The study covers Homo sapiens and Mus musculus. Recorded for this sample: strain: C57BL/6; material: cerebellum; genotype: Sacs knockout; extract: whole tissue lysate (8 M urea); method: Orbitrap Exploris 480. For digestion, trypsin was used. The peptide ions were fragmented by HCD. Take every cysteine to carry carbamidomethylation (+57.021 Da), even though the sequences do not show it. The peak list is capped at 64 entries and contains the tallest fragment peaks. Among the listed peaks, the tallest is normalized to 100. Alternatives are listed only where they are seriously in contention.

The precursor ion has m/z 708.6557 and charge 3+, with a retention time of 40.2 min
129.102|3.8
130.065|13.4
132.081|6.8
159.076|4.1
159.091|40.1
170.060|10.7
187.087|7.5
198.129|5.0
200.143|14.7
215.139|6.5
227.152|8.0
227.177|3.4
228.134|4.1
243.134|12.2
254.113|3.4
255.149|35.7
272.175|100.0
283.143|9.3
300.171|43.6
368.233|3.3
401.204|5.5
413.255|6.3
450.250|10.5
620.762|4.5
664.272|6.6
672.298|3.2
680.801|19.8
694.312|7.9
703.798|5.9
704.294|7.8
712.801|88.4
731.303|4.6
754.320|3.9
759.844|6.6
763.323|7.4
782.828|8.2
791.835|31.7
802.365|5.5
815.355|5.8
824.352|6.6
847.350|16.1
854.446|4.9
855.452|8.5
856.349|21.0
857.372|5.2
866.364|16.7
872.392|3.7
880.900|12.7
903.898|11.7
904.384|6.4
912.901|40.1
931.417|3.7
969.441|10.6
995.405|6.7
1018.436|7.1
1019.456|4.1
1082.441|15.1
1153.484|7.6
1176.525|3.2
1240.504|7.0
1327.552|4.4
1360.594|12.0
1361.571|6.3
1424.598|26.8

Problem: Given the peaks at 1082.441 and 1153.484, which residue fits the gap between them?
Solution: With a residue mass of 71.037, alanine (A) matches the gap of 71.043.

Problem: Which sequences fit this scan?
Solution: WLLEGTPSSASEGDEDM(+15.99)RK
Conf.: 99%
Also possible: none

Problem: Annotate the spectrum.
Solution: 129.102 (y1-18), 159.076 (internal GT), 159.091 (imm(W)), 215.139 (internal LE-28), 227.177 (internal LL), 243.134 (internal LE), 272.175 (a2), 283.143 (y4^2+), 300.171 (b2), 401.204 (internal LEGT), 413.255 (b3), 450.250 (y3), 620.762 (y11^2+), 664.272 (y12^2+), 680.801 (y13-64^2+), 694.312 (y5), 703.798 (y13-18^2+), 704.294 (y13-17^2+), 712.801 (y13^2+), 754.320 (y14-18^2+), 763.323 (y14^2+), 782.828 (y15-18^2+), 791.835 (y15^2+), 802.365 (y7-64), 824.352 (y16-64^2+), 847.350 (y16-18^2+), 856.349 (y16^2+), 866.364 (y7), 880.900 (y17-64^2+), 903.898 (y17-18^2+), 904.384 (y17-17^2+), 912.901 (y17^2+), 931.417 (y8-64), 969.441 (y18^2+), 995.405 (y8), 1082.441 (y9), 1153.484 (y10), 1240.504 (y11), 1327.552 (y12), 1360.594 (y13-64), 1424.598 (y13)

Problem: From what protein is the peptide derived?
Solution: Paralemmin-1 (Palm, Q9Z0P4, Mus musculus), residues 54 to 72.

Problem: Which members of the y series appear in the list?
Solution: y3, y4, y5, y7, y8, y9, y10, y11, y12, y13, y14, y15, y16, y17 and y18.